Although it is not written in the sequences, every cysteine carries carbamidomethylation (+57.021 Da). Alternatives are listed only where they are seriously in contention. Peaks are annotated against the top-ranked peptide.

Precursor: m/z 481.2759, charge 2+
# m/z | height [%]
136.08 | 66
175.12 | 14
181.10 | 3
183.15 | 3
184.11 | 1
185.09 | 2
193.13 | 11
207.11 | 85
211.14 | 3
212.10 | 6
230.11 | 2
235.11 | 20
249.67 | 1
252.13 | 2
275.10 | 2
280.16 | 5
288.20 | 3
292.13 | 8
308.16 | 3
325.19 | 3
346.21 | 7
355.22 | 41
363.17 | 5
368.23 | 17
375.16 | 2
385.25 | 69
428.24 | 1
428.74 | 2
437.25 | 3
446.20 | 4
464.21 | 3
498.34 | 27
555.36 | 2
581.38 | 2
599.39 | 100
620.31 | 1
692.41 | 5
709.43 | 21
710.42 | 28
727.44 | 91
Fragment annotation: 175.12 y1+ +R | 288.20 y2+ +L | 385.25 y3+ +P | 498.34 y4+ +L | 249.67 y4++ | 599.39 y5+ +T | 727.44 y6+ +Q | 235.11 b2+ +AY | 363.17 b3+ +Q | 464.21 b4+ +T | 368.23 y3-NH3+ | 581.38 y5-H2O+ | 709.43 y6-H2O+ | 710.42 y6-NH3+ | 355.22 y6-H2O++ | 446.20 b4-H2O+ | 207.11 a2+ | 183.15 int(LP-CO) | 211.14 int(LP) | 212.10 int(QT-H2O) | 230.11 int(QT) | 292.13 int(YQ) | 136.08 immonium Y
Peptide: AYQTLPLR
Certainty: 99%
Next best: none found
Modifications: none; Theoretical neutral mass: 960.5393 Da; Precursor mass error: -2.1 ppm; Explained intensity: 92%; Bonds covered: 6 of 7; Source protein: Lck-interacting transmembrane adapter 1 (LIME1, Q9H400); Location: 234-241; Species: Homo sapiens; Observed mass: 960.537 Da

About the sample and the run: Material from Homo sapiens was analysed. Fragmentation used: HCD.